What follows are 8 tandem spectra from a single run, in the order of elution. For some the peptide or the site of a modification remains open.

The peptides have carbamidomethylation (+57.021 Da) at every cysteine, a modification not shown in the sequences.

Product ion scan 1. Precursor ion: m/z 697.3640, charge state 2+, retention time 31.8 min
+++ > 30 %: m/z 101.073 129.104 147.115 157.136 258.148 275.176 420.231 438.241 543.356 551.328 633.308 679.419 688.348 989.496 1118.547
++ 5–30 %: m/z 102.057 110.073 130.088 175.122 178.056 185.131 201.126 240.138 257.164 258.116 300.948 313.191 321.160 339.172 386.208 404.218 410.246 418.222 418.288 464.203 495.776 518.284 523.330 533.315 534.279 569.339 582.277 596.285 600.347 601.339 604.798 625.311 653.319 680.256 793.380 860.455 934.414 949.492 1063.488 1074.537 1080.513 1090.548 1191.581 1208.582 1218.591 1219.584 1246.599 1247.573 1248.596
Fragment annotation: 147.115 -> y1 | 275.176 -> y2 | 404.218 -> y3 | 793.380 -> y6 | 949.492 -> y7 | 1080.513 -> y8 | 1208.582 -> y9 | 604.798 -> y9(2+) | 185.131 -> b2 | 313.191 -> b3 | 600.347 -> b5 | 860.455 -> b7 | 989.496 -> b8 | 1118.547 -> b9 | 1246.599 -> b10 | 129.104 -> y1-H2O | 130.088 -> y1-NH3 | 257.164 -> y2-H2O | 258.148 -> y2-NH3 | 386.208 -> y3-H2O | 1063.488 -> y8-NH3 | 1191.581 -> y9-NH3 | 596.285 -> y9-NH3(2+) | 157.136 -> a2 | 1090.548 -> a9 | 688.348 -> parent-NH3(2+) | 101.073 -> imm. Q | 102.057 -> imm. E
Candidate: AIQMRPYEEQK isolated at M+1 (99%)
Explained intensity: 51%; Protein: Pyruvate:ferredoxin (Flavodoxin) oxidoreductase (nifJ, A0AAW8R9F2)

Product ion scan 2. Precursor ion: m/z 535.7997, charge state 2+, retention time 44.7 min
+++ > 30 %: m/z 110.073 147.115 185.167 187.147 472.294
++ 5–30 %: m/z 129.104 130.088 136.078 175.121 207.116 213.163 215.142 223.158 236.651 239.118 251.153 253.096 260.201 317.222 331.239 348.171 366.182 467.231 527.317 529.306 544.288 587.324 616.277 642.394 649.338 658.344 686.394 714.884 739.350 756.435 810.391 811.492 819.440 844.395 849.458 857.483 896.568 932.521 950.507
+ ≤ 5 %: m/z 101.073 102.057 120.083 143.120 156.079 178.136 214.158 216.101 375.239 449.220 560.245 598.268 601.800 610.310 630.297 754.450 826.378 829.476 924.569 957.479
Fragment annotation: 147.115 -> y1 | 260.201 -> y2 | 331.239 -> y3 | 819.440 -> y7 | 932.521 -> y8 | 251.153 -> b2 | 366.182 -> b3 | 610.310 -> b5 | 739.350 -> b6 | 810.391 -> b7 | 129.104 -> y1-H2O | 130.088 -> y1-NH3 | 686.394 -> y6-H2O | 348.171 -> b3-H2O | 223.158 -> a2 | 102.057 -> imm. E | 110.073 -> imm. H
Candidate: HIDMIEALK isolated at M+1 (99%)
Explained intensity: 31%; Protein: ABC transporter permease (MX635_03460, A0AAW8R7W6)

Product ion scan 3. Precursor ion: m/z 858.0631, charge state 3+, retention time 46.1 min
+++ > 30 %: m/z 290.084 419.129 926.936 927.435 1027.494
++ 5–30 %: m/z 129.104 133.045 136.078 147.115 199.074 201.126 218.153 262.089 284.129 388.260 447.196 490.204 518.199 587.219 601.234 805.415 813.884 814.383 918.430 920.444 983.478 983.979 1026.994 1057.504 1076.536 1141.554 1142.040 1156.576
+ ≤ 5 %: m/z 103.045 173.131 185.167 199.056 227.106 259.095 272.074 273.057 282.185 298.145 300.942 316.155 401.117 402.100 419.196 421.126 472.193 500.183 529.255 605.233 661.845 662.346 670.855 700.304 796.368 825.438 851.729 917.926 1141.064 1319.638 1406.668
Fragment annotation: 147.115 -> y1 | 218.153 -> y2 | 388.260 -> y4 | 805.415 -> y8 | 920.444 -> y9 | 1057.504 -> y10 | 529.255 -> y10(2+) | 1156.576 -> y11 | 1319.638 -> y12 | 1406.668 -> y13 | 813.884 -> y15(2+) | 926.936 -> y17(2+) | 983.478 -> y18(2+) | 1026.994 -> y19(2+) | 1076.536 -> y20(2+) | 290.084 -> b2 | 419.129 -> b3 | 518.199 -> b4 | 605.233 -> b5 | 129.104 -> y1-H2O | 201.126 -> y2-NH3 | 917.926 -> y17-H2O(2+) | 272.074 -> b2-H2O | 401.117 -> b3-H2O | 500.183 -> b4-H2O | 587.219 -> b5-H2O | 700.304 -> b6-H2O | 133.045 -> a1 | 262.089 -> a2 | 490.204 -> a4 | 227.106 -> internal-PE | 259.095 -> internal-EE | 284.129 -> internal-PEG | 298.145 -> internal-EVS-H2O | 316.155 -> internal-EVS | 447.196 -> internal-PEGY | 136.078 -> imm. Y | 814.383 -> y15(2+) M+1 | 918.430 -> y17-H2O(2+) M+1 | 927.435 -> y17(2+) M+1 | 983.979 -> y18(2+) M+1 | 1027.494 -> y19(2+) M+1
Candidate: CEEVSLPEGYSYVHDSTNDGLAK isolated at M+2 (99%)
Explained intensity: 86%; Protein: Glycosyltransferase 2-like domain-containing protein (CKN69_00255, A0A7Z8G6Z4)

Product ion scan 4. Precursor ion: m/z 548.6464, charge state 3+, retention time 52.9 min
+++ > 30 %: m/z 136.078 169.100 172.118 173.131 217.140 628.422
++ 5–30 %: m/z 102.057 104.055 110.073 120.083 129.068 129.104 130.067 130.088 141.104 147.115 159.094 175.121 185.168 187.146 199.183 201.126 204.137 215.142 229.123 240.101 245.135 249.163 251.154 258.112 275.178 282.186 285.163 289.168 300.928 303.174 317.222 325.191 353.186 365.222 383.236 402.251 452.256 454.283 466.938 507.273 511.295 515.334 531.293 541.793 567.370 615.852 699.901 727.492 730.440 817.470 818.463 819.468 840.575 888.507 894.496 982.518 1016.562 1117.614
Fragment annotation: 147.115 -> y1 | 204.137 -> y2 | 317.222 -> y3 | 454.283 -> y4 | 567.370 -> y5 | 730.440 -> y6 | 817.470 -> y7 | 888.507 -> y8 | 1016.562 -> y9 | 1117.614 -> y10 | 615.852 -> y11(2+) | 699.901 -> y13(2+) | 466.938 -> y13(3+) | 245.135 -> b2 | 129.104 -> y1-H2O | 130.088 -> y1-NH3 | 217.140 -> a2 | 282.186 -> internal-LPA | 383.236 -> internal-PALT | 511.295 -> internal-PALTQ | 104.055 -> imm. M | 110.073 -> imm. H | 136.078 -> imm. Y
Candidate: MLPALTQASYLHIGK isolated at M+1 (99%)
Explained intensity: 39%; Protein: Lysine decarboxylase (CKN69_07390, A0A7Z8CZQ2)

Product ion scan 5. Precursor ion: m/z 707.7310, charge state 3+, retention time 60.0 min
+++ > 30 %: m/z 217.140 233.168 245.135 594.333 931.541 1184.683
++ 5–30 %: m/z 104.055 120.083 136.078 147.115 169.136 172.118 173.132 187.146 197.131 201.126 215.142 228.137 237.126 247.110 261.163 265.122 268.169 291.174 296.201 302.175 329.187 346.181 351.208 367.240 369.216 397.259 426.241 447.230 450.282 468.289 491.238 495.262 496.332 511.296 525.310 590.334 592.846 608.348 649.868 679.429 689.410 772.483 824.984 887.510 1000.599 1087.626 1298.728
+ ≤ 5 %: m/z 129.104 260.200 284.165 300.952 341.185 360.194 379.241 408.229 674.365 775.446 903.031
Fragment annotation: 147.115 -> y1 | 260.200 -> y2 | 397.259 -> y3 | 496.332 -> y4 | 772.483 -> y6 | 887.510 -> y7 | 1000.599 -> y8 | 1087.626 -> y9 | 1184.683 -> y10 | 592.846 -> y10(2+) | 1298.728 -> y11 | 649.868 -> y11(2+) | 245.135 -> b2 | 129.104 -> y1-H2O | 491.238 -> b4-H2O | 217.140 -> a2 | 284.165 -> internal-TVT-H2O | 302.175 -> internal-TVT | 329.187 -> internal-TLN | 426.241 -> internal-TLNP | 104.055 -> imm. M | 136.078 -> imm. Y
Candidate: MIYTVTLNPSIDYIVHLK isolated at M+1 (99%)
Explained intensity: 43%; Protein: Tagatose-6-phosphate kinase (pfkB, A0A7Z8CY49)

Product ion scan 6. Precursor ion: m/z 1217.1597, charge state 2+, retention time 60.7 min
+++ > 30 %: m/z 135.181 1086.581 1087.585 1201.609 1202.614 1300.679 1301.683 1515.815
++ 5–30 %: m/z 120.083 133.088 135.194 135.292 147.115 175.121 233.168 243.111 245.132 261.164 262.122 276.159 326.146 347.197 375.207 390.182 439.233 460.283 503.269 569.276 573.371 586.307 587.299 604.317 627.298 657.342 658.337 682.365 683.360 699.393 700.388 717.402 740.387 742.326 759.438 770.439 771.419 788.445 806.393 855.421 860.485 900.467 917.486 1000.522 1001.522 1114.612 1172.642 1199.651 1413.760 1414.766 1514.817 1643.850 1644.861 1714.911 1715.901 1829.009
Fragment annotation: 147.115 -> y1 | 276.159 -> y2 | 347.197 -> y3 | 460.283 -> y4 | 573.371 -> y5 | 759.438 -> y7 | 860.485 -> y8 | 1086.581 -> y10 | 1201.609 -> y11 | 1300.679 -> y12 | 1413.760 -> y13 | 1514.817 -> y14 | 1643.850 -> y15 | 1714.911 -> y16 | 261.164 -> b2 | 375.207 -> b3 | 503.269 -> b4 | 604.317 -> b5 | 717.402 -> b6 | 788.445 -> b7 | 917.486 -> b8 | 586.307 -> b5-H2O | 699.393 -> b6-H2O | 771.419 -> b7-NH3 | 900.467 -> b8-NH3 | 1000.522 -> b9-H2O | 233.168 -> a2 | 243.111 -> internal-NQ | 262.122 -> internal-FN | 390.182 -> internal-FNQ | 120.083 -> imm. F | 1001.522 -> b9-H2O M+1 | 1087.585 -> y10 M+1 | 1202.614 -> y11 M+1 | 1301.683 -> y12 M+1 | 1414.766 -> y13 M+1 | 1515.815 -> y14 M+1 | 1644.861 -> y15 M+1 | 1715.901 -> y16 M+1
Candidate: LFNQTLAETLVDPETGEILAEK isolated at M+2 (99%)
Explained intensity: 77%; Protein: DNA-directed RNA polymerase subunit beta (rpoB, A0AAW8RC42)

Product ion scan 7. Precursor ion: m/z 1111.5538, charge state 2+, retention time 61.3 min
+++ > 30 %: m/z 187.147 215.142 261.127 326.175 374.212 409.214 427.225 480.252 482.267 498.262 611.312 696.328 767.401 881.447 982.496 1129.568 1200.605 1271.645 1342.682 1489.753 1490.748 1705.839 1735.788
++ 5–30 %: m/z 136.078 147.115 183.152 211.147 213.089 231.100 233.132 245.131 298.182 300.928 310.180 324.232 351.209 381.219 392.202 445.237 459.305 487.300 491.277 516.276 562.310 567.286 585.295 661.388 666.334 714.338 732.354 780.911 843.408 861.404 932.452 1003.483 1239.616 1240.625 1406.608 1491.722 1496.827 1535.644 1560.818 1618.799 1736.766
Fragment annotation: 147.115 -> y1 | 310.180 -> y2 | 381.219 -> y3 | 482.267 -> y4 | 611.312 -> y5 | 767.401 -> y7 | 881.447 -> y8 | 982.496 -> y9 | 1129.568 -> y10 | 1200.605 -> y11 | 1271.645 -> y12 | 1342.682 -> y13 | 1489.753 -> y14 | 1618.799 -> y15 | 1705.839 -> y16 | 231.100 -> b2 | 445.237 -> b4 | 516.276 -> b5 | 732.354 -> b7 | 1239.616 -> b12 | 213.089 -> b2-H2O | 326.175 -> b3-H2O | 427.225 -> b4-H2O | 498.262 -> b5-H2O | 585.295 -> b6-H2O | 714.338 -> b7-H2O | 861.404 -> b8-H2O | 932.452 -> b9-H2O | 1003.483 -> b10-H2O | 187.147 -> internal-TL-CO | 215.142 -> internal-TL | 136.078 -> imm. Y | 1240.625 -> b12 M+1 | 1490.748 -> y14 M+1
Candidate: ETLTASEFAAAFTNGVETAYK isolated at M+1 (99%)
Explained intensity: 63%

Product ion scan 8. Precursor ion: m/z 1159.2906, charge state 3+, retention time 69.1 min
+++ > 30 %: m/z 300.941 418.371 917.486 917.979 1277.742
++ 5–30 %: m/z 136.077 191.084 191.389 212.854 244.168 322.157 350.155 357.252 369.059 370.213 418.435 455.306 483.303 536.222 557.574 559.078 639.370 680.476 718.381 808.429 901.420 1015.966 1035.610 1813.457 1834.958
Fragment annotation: 244.168 -> y2 | 357.252 -> y3 | 680.476 -> y6 | 1277.742 -> y11 | 639.370 -> y11(2+) | 350.155 -> b2 | 536.222 -> b4 | 322.157 -> a2 | 136.077 -> imm. Y
Candidate: YWGEPIPVIHWEDGTTTTLPEEELPLLLPK isolated at M+2 (60%) / anything else (40%)

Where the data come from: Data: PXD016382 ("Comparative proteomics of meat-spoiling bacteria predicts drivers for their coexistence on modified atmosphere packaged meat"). Sample details: material: bacterial cells; medium: meat simulation medium; time: exponential growth phase. Protease used: trypsin. Instrument: Q Exactive HF-X (fragmentation by HCD).